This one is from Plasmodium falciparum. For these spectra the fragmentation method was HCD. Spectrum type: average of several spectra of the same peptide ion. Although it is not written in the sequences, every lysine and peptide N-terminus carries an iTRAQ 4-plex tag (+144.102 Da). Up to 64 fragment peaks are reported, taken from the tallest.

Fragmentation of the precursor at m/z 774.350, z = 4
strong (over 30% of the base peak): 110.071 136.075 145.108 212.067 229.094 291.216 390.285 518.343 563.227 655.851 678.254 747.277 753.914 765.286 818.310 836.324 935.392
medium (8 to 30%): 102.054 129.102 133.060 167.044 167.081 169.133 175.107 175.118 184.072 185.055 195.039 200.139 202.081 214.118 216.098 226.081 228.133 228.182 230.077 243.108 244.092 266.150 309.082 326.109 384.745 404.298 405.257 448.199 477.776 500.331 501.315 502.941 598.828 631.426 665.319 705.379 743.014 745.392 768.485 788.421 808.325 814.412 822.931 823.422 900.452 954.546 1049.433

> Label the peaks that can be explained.
291.216 y1 | 390.285 y2 | 518.343 y3 | 631.426 y4 | 768.485 y5 | 384.745 y5^2+ | 954.546 y7 | 477.776 y7^2+ | 598.828 y9^2+ | 655.851 y10^2+ | 705.379 y11^2+ | 753.914 y12^2+ | 502.941 y12^3+ | 448.199 b3 | 563.227 b4 | 678.254 b5 | 765.286 b6 | 836.324 b7 | 935.392 b8 | 1049.433 b9 | 500.331 y3-H2O | 501.315 y3-NH3 | 745.392 y12-NH3^2+ | 788.421 y13-H3PO4^2+ | 747.277 b6-H2O | 818.310 b7-H2O | 808.325 a7 | 200.139 internal-QV-CO | 214.118 internal-VN | 228.133 internal-QV | 229.094 internal-NN | 243.108 internal-NQ | 102.054 Imm-E | 110.071 Imm-H | 145.108 whole tag

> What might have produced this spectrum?
1. MGDDDSAVNNNGSS(+79.97)PVNNQGEHIQVK (confidence 90%)
2. MGDDDSAVNNNGS(+79.97)SPVNNQGEHIQVK (confidence 5%)

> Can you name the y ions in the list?
y1, y2, y3, y4, y5, y7, y9, y10, y11 and y12.

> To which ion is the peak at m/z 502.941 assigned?
mz=502.941; ion=y12^3+; description=the last 12 residues (PVNNQGEHIQVK), charge 3+

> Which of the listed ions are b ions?
b3, b4, b5, b6, b7, b8 and b9.